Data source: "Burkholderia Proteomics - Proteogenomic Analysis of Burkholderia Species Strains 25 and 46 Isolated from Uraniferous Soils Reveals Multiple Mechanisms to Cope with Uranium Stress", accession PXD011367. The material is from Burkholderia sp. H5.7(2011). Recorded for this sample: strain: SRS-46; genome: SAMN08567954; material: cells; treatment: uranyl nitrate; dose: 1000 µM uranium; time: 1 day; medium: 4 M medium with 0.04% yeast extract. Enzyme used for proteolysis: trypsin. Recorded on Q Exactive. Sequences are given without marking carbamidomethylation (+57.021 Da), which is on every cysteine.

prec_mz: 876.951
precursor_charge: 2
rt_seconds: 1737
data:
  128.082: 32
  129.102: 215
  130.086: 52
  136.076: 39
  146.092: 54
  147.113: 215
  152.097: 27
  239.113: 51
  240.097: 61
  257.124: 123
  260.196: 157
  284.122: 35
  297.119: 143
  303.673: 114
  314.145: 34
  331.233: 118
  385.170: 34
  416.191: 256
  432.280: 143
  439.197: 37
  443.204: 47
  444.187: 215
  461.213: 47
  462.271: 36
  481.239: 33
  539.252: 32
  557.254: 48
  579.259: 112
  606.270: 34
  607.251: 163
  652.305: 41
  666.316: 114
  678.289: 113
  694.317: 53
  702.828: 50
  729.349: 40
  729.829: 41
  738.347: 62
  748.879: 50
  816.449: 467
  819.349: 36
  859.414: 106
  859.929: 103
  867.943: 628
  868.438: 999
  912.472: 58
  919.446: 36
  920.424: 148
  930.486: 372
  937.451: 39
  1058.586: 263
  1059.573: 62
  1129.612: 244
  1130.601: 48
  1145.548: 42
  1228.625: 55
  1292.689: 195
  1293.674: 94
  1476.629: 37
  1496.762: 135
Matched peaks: 868.438 (precursor-NH3++); 867.943 (precursor-H2O++); 816.449 (y8+); 930.486 (y9+); 1058.586 (y10+); 1129.612 (y11+); 129.102 (y1-H2O+); 147.113 (y1+); 444.187 (b4-NH3+); 1292.689 (y12+); 607.251 (b5-NH3+); 260.196 (y2+); 920.424 (b8-NH3+); 297.119 (b3-NH3+); 432.280 (y4+); 1496.762 (y14+); 257.124 (b2+); 331.233 (y3+); 678.289 (b6-NH3+); 738.347 (b14-H2O++); 240.097 (b2-NH3+); 912.472 (y9-H2O+); 130.086 (y1-NH3+); 239.113 (b2-H2O+); 702.828 (b13-H2O++); 557.254 (int(PSAETA)); 443.204 (b4-H2O+); 461.213 (b4+); 652.305 (b12-H2O++); 136.076 (Imm-Y); 937.451 (b8+); 439.197 (int(GFYA)); 919.446 (b8-H2O+); 314.145 (b3+); 606.270 (b5-H2O+); 385.170 (int(PSAE))
Call: QQGFYAKNPSAETAIK (very strong)
Calculated monoisotopic mass: 1751.8842 Da
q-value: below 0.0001
Neutral mass: 1751.887 Da